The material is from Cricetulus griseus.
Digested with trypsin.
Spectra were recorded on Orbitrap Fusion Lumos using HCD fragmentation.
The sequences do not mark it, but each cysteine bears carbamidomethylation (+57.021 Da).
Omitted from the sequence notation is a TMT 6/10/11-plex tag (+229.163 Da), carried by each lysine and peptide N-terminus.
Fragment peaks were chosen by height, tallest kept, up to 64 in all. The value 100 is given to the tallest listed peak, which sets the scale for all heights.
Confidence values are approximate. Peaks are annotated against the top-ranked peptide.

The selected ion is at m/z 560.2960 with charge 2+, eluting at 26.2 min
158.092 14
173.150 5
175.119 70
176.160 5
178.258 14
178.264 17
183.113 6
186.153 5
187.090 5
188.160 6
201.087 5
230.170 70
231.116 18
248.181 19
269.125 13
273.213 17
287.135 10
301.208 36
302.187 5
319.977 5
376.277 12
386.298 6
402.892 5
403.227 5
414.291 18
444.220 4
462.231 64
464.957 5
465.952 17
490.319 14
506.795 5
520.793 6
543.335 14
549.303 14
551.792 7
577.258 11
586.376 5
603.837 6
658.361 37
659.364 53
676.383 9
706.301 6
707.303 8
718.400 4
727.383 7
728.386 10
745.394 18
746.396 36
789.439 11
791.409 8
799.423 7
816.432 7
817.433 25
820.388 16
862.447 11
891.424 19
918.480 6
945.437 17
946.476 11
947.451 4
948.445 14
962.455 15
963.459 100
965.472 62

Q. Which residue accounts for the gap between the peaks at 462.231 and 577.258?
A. The two peaks differ by 115.027; this matches aspartate (D), residue mass 115.027.

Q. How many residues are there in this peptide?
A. A total of 8 residues.

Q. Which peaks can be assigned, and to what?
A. 175.12 (y1 +R), 462.23 (y4 +SAE), 577.26 (y5 +D), 706.30 (y6 +E), 301.21 (b1 +A), 414.29 (b2 +I), 543.34 (b3 +E), 658.36 (b4 +D), 745.39 (b5 +S), 816.43 (b6 +A), 158.09 (y1-17), 287.14 (y2-17), 444.22 (y4-18), 727.38 (b5-18), 273.21 (a1), 386.30 (a2), 230.17 (cleaved tag)

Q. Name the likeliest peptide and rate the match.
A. AIEDSAER - 0.99

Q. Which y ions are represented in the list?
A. y1, y4, y5 and y6.

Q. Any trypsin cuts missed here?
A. None.